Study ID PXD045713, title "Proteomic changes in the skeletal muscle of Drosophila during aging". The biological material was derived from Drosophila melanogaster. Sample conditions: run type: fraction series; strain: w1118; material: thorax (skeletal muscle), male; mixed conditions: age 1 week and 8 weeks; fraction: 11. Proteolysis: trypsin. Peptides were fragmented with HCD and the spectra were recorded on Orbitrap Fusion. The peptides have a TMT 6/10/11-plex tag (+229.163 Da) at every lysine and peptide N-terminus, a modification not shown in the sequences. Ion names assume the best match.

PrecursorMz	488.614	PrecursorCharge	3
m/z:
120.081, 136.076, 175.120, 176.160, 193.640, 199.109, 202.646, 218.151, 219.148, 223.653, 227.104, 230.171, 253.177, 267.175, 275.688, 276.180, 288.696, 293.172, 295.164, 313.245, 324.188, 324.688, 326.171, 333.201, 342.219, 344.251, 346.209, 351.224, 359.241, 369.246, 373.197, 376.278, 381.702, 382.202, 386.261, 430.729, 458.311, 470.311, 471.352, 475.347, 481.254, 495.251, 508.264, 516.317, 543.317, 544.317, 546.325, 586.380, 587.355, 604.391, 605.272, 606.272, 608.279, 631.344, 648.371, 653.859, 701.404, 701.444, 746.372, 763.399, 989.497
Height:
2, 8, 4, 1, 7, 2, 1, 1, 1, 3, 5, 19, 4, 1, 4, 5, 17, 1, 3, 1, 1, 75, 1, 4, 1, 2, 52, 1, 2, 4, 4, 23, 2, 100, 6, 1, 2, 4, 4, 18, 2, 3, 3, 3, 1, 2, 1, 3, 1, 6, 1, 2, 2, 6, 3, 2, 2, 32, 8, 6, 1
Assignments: y1 +K 376.28 | y2 +V 475.35 | y3 +E 604.39 | y4 +P 701.44 | y4 2+ 351.22 | b1 2+ +R 193.64 | b2 2+ +F 267.18 | b3 +D 648.37 | b3 2+ 324.69 | b4 +D 763.40 | b4 2+ 382.20 | b5 2+ +P 430.73 | b6 +E 989.50 | b6 2+ 495.25 | y3-H2O 586.38 | y4-H2O 2+ 342.22 | b2-NH3 516.32 | b3-NH3 631.34 | b4-NH3 746.37 | b4-H2O 2+ 373.20 | PE-CO internal 199.11 | PE internal 227.10 | PEV internal 326.17 | imm F 120.08 | intact tag 230.17
First choice: RFDDPEVK
Reliability: confident, 99%
Monoisotopic mass: 1462.8186 Da
Backbone bonds with an ion: 7 of 7
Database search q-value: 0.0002
Organism: Drosophila melanogaster